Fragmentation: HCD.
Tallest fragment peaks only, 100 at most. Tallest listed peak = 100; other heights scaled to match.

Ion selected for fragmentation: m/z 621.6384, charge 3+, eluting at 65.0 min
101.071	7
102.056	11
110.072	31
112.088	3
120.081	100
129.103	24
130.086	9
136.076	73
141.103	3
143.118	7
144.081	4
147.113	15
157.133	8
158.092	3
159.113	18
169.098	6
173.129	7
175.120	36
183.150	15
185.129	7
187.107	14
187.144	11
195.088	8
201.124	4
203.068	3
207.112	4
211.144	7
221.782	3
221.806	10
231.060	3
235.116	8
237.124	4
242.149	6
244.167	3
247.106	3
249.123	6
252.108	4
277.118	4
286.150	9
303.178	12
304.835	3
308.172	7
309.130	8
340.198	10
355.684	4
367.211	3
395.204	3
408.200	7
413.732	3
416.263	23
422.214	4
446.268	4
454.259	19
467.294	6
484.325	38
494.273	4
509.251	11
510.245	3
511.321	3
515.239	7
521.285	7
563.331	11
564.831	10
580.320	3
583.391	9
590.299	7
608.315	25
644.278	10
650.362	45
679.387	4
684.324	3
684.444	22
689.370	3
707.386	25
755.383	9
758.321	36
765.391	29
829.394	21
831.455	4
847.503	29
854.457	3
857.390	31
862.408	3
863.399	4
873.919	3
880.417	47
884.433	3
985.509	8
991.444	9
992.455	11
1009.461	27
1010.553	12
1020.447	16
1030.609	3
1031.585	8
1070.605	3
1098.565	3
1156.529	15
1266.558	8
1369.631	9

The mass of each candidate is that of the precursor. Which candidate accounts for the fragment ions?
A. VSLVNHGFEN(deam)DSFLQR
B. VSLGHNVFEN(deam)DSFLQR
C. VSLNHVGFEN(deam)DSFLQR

The answer is B. Matched b and y ions per candidate: 12 for A, 15 for B and 12 for C.

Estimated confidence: high
Explained peaks: Imm-Q at 101.071, Imm-E at 102.056, Imm-H at 110.072, Imm-R-NH3 at 112.088, Imm-F at 120.081, y1-NH3 at 158.092, a2 at 159.113, b2-H2O at 169.098, SL-CO internal at 173.129, y1 at 175.120, b2 at 187.107, GH internal at 195.088, SL internal at 201.124, DS internal at 203.068, N(deam)D internal at 231.060, LQ internal at 242.149, FE-CO internal at 249.123, HN internal at 252.108, FE internal at 277.118, y2-NH3 at 286.150, y2 at 303.178, LGH internal at 308.172, GHN internal at 309.130, SLGH internal at 395.204, GHNV internal at 408.200, y3 at 416.263, LGHN internal at 422.214, b5 at 494.273, y4 at 563.331, a6 at 580.320, b6 at 608.315, y5 at 650.362, a7 at 679.387, b7-H2O at 689.370, b7 at 707.386, y6 at 765.391, b8 at 854.457, y7-H2O at 862.408, y7-NH3 at 863.399, y7 at 880.417, y8-H2O at 991.444, y8-H2O+i at 992.455, y8 at 1009.461, y9 at 1156.529, y11 at 1369.631